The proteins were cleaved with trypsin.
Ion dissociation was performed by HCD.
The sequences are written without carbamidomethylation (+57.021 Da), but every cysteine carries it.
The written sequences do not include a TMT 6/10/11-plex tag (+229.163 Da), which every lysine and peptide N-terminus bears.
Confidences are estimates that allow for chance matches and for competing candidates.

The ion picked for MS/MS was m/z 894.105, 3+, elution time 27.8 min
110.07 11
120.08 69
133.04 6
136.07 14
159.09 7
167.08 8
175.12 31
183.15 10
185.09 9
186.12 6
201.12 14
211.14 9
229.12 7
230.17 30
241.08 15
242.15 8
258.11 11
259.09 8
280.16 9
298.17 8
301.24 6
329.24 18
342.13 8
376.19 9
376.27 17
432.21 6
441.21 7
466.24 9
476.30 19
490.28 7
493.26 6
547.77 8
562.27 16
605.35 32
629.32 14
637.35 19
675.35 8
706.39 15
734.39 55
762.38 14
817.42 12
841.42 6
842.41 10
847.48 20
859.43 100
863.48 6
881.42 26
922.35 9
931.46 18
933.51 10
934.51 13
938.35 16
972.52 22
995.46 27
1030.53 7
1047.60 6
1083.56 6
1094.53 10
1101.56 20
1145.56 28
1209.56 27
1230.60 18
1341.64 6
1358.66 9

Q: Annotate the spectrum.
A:
| m/z | ion |
|---|---|
| 175.12 | y1+ +R |
| 376.19 | y3+ +NS |
| 562.27 | y4+ +W |
| 675.35 | y5+ +L |
| 762.38 | y6+ +S |
| 859.43 | y7+ +P |
| 972.52 | y8+ +L |
| 1101.56 | y9+ +E |
| 1230.60 | y10+ +E |
| 1358.66 | y11+ +Q |
| 329.24 | b1+ +V |
| 476.30 | b2+ +F |
| 605.35 | b3+ +E |
| 734.39 | b4+ +E |
| 881.42 | b5+ +M[Oxidation] |
| 995.46 | b6+ +N |
| 1094.53 | b7+ +V |
| 1209.56 | b8+ +D |
| 841.42 | y7-H2O+ |
| 842.41 | y7-NH3+ |
| 1083.56 | y9-H2O+ |
| 1341.64 | y11-NH3+ |
| 817.42 | b5-CH4SO+ |
| 931.46 | b6-CH4SO+ |
| 1030.53 | b7-CH4SO+ |
| 1145.56 | b8-CH4SO+ |
| 301.24 | a1+ |
| 706.39 | a4+ |
| 167.08 | int PS-H2O |
| 183.15 | int LP-CO |
| 185.09 | int PS |
| 201.12 | int SL |
| 211.14 | int LP |
| 229.12 | int DL |
| 241.08 | int EE-H2O |
| 242.15 | int LQ |
| 258.11 | int QE |
| 259.09 | int EE |
| 280.16 | int LPS-H2O |
| 298.17 | int LPS |
| 120.08 | immonium F |
| 159.09 | immonium W |
| 230.17 | cleaved tag |

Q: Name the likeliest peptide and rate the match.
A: VFEEM[Oxidation]NVDLQEELPSLWNSR
Probability: 0.99
Other possibilities: -

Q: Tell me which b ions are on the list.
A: b1, b2, b3, b4, b5, b6, b7 and b8.

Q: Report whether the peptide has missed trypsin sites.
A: No, none.

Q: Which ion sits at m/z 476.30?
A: m/z 476.30 is assigned as b2+, that is, the first 2 residues (VF), charge 1+.

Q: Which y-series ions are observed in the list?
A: y1, y3, y4, y5, y6, y7, y8, y9, y10 and y11.